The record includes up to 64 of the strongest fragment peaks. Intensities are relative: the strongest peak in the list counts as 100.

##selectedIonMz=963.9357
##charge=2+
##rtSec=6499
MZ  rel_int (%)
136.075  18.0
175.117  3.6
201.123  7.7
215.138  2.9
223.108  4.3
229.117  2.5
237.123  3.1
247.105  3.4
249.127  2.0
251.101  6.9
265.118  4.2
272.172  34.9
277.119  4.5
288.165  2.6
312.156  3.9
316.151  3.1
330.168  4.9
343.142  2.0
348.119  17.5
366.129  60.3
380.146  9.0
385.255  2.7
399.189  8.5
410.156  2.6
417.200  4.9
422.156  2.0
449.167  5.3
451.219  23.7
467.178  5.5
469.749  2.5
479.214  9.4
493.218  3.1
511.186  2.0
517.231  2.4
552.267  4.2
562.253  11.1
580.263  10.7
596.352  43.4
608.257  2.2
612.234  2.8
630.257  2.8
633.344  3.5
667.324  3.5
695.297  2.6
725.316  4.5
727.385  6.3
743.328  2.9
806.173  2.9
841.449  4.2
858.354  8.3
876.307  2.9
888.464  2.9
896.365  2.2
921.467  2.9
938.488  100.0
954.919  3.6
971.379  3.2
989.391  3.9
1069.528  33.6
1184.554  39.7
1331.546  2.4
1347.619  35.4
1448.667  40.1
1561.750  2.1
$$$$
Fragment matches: y8 (938.488), b3 (366.129), y5 (596.352), y12 (1448.667), y10 (1184.554), y11 (1347.619), y2 (272.172), y9 (1069.528), a4 (451.219), Y immonium (136.075), b3-H2O (348.119), b5-H2O (562.253), b5 (580.263), b4 (479.214), int TYD (380.146), b7 (858.354), int DI-CO (201.123), b2 (251.101), int SDIT (417.200), int DIT (330.168), b6-H2O (725.316), a2 (223.108), a5 (552.267), int TY (265.118), int DIT-H2O (312.156), b8 (989.391), y1 (175.117), int PNMPNI (667.324), int TY-H2O (247.105), b8-H2O (971.379), int SDI (316.151), int TY-CO (237.123), int IT (215.138), b6 (743.328), y8-NH3 (921.467), y3 (385.255), y8 2+ (469.749), int DI (229.117), y13 (1561.750), int MPN (343.142), int TYDM (511.186)
ID: YSDITYDMPNMPNIPR
Match confidence: very strong, 99%
Calculated mass: 1925.8652 Da; Explained intensity: 88%; Cleavages seen: 11 of 15; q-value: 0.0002; Organism: Heligmosomoides polygyrus; Precursor neutral mass: 1925.857 Da; Peptide ends: one end was not made by the enzyme; Order taken from the database: Y1-S2, P9-M11, P12-N13

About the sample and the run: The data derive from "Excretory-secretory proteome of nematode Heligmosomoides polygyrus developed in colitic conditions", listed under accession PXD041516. Species: Heligmosomoides polygyrus bakeri. Sample conditions: material: excretory-secretory products; time: L4 stage (6 days post infection). The peptides result from digestion with trypsin. Tandem mass spectra were obtained on LTQ Orbitrap Elite.